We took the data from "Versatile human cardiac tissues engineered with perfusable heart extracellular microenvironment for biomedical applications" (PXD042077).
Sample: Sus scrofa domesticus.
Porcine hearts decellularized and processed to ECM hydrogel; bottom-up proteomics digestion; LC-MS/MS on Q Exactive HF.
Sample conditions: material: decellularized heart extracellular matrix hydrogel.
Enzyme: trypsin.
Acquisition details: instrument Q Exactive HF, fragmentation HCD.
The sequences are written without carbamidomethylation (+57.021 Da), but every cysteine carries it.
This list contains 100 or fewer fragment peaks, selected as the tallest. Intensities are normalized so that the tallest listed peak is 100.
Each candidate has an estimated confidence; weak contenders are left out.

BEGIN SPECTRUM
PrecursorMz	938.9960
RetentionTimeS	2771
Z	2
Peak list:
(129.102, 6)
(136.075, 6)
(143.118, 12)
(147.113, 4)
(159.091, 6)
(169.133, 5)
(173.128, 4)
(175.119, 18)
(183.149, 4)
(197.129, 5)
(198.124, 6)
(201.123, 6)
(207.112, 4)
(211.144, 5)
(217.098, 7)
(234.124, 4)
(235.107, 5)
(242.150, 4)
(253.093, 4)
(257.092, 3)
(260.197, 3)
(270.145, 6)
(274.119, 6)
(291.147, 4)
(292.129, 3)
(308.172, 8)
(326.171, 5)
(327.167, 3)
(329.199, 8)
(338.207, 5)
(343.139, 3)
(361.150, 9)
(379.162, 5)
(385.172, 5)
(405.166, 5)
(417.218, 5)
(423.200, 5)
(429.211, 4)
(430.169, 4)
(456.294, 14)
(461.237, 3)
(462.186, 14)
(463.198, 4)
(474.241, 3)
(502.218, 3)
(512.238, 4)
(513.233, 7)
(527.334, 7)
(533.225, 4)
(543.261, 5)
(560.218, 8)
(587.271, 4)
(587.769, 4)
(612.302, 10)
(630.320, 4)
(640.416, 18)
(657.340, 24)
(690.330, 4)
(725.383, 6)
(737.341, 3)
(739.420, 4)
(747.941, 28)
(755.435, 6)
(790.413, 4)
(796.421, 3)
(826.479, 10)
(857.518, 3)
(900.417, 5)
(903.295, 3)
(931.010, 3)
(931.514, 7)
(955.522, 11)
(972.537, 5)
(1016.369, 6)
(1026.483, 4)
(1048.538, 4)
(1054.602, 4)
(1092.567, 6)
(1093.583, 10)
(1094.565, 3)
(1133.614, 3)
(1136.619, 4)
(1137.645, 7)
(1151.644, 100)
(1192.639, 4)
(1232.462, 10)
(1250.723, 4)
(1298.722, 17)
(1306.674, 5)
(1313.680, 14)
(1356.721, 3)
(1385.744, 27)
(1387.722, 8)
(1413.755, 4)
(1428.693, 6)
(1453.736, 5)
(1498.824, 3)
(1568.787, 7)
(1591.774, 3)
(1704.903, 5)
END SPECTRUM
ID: GSFSLSFPVEADLAPIAR
Reliability: confident
PTMs: none
Molecular formula: C86H133N21O26
Monoisotopic mass: 1875.9731 Da
Precursor mass error: +2.3 ppm
Intensity explained: 35%
Order taken from the database: G1-F3, P8-V9, P15-A17
Assignments:
175.119: y_1
456.294: y_4
527.334: y_5
640.416: y_6
755.435: y_7
826.479: y_8
955.522: y_9
1151.644: y_11
1298.722: y_12
1385.744: y_13
1498.824: y_14
292.129: b_3
379.162: b_4
274.119: b_3-H2O
361.150: b_4-H2O
326.171: PVE internal
512.238: PVEAD internal